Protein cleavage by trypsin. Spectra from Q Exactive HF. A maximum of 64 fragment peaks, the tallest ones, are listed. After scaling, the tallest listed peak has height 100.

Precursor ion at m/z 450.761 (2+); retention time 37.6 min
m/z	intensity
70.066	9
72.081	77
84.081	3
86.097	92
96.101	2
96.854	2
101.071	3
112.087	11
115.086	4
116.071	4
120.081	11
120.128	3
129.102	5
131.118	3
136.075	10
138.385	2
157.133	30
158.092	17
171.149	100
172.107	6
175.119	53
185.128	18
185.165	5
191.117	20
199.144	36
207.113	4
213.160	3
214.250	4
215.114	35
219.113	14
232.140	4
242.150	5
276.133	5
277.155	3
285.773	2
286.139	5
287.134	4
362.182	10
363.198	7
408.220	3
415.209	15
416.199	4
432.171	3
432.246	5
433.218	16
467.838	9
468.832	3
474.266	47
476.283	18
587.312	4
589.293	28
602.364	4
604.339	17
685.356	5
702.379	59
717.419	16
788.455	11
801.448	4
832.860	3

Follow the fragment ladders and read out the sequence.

The 2+ precursor at m/z 450.761 corresponds to a neutral mass of 899.507 Da.

y series, reading in from the C-terminus, initial value water plus a proton (19.018):
y1 175.119: +156.101 = R
y(n) 474.266: +299.147 = a gap that may be L/I + W (this step gives no order)
y(n) 589.293: +115.027 = D
y(n) 702.379: +113.086 = L/I
y(n) 801.448: +99.069 = V
Difference between MH+ and the last y ion: 99.07 = V

Reading, N- to C-terminus: VVLD(299.147 Da)R (unresolved stretches are given as masses). Each L may be isoleucine.

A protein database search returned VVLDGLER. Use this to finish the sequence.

The gap of 299.147 is GLE, calculated 299.148.
Total: 899.508 Da calculated, 899.507 Da from the precursor.

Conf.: 99%
Fragment assignments: 72.08 Imm-V, 86.10 Imm-L/I, 112.09 Imm-R-NH3, 158.09 y1-NH3, 171.15 a2, 175.12 y1, 185.17 internal VL-CO, 199.14 b2, 213.16 internal VL, 286.14 internal LDG, 287.13 y2-NH3, 474.27 y4, 589.29 y5, 685.36 y6-NH3, 702.38 y6, 801.45 y7